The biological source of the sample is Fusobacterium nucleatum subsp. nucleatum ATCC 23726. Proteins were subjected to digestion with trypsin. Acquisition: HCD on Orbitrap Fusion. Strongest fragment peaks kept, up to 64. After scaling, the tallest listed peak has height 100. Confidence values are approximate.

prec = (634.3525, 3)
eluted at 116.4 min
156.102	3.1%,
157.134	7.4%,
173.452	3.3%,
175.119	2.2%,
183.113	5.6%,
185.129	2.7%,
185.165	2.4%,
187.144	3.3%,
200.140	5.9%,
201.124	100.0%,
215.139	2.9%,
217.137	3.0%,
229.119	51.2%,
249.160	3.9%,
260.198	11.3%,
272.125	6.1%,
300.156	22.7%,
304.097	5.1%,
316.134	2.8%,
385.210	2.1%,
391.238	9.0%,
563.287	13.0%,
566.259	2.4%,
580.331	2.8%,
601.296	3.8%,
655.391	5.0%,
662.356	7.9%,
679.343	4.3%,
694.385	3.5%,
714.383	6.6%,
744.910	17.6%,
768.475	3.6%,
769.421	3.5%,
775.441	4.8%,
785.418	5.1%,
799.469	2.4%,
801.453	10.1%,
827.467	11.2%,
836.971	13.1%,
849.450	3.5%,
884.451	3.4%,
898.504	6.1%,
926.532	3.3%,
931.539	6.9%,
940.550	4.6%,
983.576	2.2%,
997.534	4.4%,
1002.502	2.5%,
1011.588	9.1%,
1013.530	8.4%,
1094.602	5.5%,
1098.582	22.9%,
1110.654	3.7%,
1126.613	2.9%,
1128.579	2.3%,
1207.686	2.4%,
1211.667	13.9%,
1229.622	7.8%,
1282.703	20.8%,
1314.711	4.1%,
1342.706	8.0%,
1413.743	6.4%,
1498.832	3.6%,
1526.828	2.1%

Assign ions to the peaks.
260.198 [y2 +IK], 391.238 [y3 +M], 563.287 [y5 +GD], 662.356 [y6 +V], 775.441 [y7 +L], 580.331 [y10++ +RDI], 694.385 [y12++ +LD], 744.910 [y13++ +T], 801.453 [y14++ +I], 836.971 [y15++ +A], 229.119 [b2 +DL], 300.156 [b3 +A], 898.504 [b8], 1013.530 [b9 +D], 1126.613 [b10 +I], 201.124 [a2], 157.134 [int LA-CO], 185.129 [int LA], 187.144 [int IT-CO], 215.139 [int IT], 272.125 [int VGD], 304.097 [int GDM], 385.210 [int LVGD]

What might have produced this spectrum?
DLAITLDRDILVGDMIK, probability 99%